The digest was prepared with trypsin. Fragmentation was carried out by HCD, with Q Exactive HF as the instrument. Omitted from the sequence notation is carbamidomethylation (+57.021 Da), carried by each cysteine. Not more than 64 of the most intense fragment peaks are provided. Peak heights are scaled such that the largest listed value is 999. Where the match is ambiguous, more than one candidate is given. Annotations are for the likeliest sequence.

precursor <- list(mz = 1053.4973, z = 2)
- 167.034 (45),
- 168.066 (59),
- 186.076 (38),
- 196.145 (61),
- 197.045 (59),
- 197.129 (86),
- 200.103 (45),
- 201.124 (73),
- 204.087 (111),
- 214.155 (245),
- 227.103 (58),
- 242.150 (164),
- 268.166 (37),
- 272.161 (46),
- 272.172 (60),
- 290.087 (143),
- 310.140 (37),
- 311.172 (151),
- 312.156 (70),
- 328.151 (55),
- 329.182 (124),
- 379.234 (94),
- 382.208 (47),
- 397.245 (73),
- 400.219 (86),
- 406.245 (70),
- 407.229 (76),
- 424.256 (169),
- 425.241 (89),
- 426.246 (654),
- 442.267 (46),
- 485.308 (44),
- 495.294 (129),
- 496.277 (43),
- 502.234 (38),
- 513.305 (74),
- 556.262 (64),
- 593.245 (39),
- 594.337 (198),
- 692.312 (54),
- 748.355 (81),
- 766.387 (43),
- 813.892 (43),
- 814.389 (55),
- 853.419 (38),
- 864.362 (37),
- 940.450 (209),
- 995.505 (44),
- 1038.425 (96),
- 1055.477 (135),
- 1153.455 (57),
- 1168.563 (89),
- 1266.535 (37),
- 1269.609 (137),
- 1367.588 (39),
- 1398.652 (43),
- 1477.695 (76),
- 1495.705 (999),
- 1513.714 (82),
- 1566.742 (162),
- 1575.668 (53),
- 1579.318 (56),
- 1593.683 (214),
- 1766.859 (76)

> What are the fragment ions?
int. IS: 201.12
a(2): 214.16
int. PE: 227.10
b(2): 242.15
int. SLA: 272.16
y(2): 272.17
int. PET-H2O: 310.14
b(3)-H2O: 311.17
b(3)-NH3: 312.16
int. PET: 328.15
b(3): 329.18
b(4)-H2O: 424.26
b(4)-NH3: 425.24
y(4): 426.25
b(4): 442.27
a(5): 485.31
b(5)-H2O: 495.29
b(5)-NH3: 496.28
b(5): 513.31
int. PETLD: 556.26
y(5): 593.25
y(6)-H3PO4: 594.34
y(6): 692.31
y(15)-H3PO4²⁺: 748.36
y(8)-H3PO4: 766.39
y(9)-H3PO4: 853.42
y(8): 864.36
y(10)-H3PO4: 940.45
y(10): 1038.43
y(11)-H3PO4: 1055.48
y(11): 1153.46
y(12)-H3PO4: 1168.56
y(12): 1266.54
y(13)-H3PO4: 1269.61
y(13): 1367.59
y(14)-H3PO4: 1398.65
y(16)-H3PO4: 1566.74
y(15)-H2O: 1575.67
y(15): 1593.68
y(18)-H3PO4: 1766.86

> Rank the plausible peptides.
QISLAPETLDSSGDVS(ph)PGPR (0.99)

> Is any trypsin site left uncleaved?
It has none.

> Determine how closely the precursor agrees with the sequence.
Calculated m/z 1053.4912 implies an error of +5.8 ppm.

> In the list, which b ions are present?
b2, b3, b4 and b5.